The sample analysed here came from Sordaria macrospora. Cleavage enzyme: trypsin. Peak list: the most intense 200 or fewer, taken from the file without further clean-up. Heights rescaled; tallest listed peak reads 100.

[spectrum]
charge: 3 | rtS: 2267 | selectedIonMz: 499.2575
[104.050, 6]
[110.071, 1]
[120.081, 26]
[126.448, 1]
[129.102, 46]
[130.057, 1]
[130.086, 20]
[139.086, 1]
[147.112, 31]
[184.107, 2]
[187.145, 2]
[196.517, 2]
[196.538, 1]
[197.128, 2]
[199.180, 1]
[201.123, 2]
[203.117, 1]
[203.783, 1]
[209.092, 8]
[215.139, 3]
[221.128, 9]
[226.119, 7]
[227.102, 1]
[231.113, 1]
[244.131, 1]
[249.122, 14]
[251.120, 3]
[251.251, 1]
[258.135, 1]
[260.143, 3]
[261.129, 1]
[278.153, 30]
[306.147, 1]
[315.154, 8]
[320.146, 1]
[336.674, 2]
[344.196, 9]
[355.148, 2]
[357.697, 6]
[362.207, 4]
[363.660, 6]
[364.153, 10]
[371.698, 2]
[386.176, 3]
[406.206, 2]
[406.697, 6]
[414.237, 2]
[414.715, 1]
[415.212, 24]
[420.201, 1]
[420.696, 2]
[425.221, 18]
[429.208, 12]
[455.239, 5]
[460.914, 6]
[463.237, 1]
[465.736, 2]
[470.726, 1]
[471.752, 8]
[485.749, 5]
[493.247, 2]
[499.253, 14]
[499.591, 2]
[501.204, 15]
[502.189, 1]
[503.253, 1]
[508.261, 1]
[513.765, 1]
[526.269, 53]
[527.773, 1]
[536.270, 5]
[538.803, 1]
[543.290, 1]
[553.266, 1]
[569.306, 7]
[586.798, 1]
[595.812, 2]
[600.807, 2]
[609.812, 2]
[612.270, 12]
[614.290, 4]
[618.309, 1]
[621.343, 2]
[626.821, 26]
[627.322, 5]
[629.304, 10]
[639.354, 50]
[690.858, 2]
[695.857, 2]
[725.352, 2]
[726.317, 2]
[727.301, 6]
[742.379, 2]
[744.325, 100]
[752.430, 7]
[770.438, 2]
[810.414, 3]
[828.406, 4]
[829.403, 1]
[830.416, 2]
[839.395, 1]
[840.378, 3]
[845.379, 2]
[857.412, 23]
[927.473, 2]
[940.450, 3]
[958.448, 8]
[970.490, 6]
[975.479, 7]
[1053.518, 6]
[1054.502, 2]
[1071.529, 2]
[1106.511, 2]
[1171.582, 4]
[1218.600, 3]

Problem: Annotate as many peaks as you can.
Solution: 147.112 -> y1; 278.153 -> y2; 425.221 -> y3; 526.269 -> y4; 639.354 -> y5; 752.430 -> y6; 569.306 -> y9++; 626.821 -> y10++; 690.858 -> y11++; 460.914 -> y11+++; 244.131 -> b2; 258.135 -> b4++; 629.304 -> b5; 315.154 -> b5++; 744.325 -> b6; 857.412 -> b7; 429.208 -> b7++; 970.490 -> b8; 485.749 -> b8++; 1071.529 -> b9; 536.270 -> b9++; 1218.600 -> b10; 609.812 -> b10++; 129.102 -> y1-H2O; 130.086 -> y1-NH3; 260.143 -> y2-H2O; 261.129 -> y2-NH3; 508.261 -> y4-H2O; 621.343 -> y5-H2O; 618.309 -> y10-NH3++; 226.119 -> b2-H2O; 227.102 -> b2-NH3; 249.122 -> b4-H2O++; 612.270 -> b5-NH3; 306.147 -> b5-H2O++; 726.317 -> b6-H2O; 727.301 -> b6-NH3; 363.660 -> b6-H2O++; 364.153 -> b6-NH3++; 839.395 -> b7-H2O; 840.378 -> b7-NH3; 420.201 -> b7-H2O++; 420.696 -> b7-NH3++; 1053.518 -> b9-H2O; 1054.502 -> b9-NH3; 600.807 -> b10-H2O++; 493.247 -> prec-H2O+++; 499.253 -> prec+++; 187.145 -> internal-IT-CO; 197.128 -> internal-IT-H2O; 215.139 -> internal-IT; 344.196 -> internal-ITF-H2O; 362.207 -> internal-ITF; 386.176 -> internal-DRN; 501.204 -> internal-DRND; 104.050 -> immonium M; 120.081 -> immonium F; 499.591 -> prec+++ isotope; 627.322 -> y10++ isotope

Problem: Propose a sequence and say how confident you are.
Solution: DKDRNDIITFMK
Posterior probability: 0.99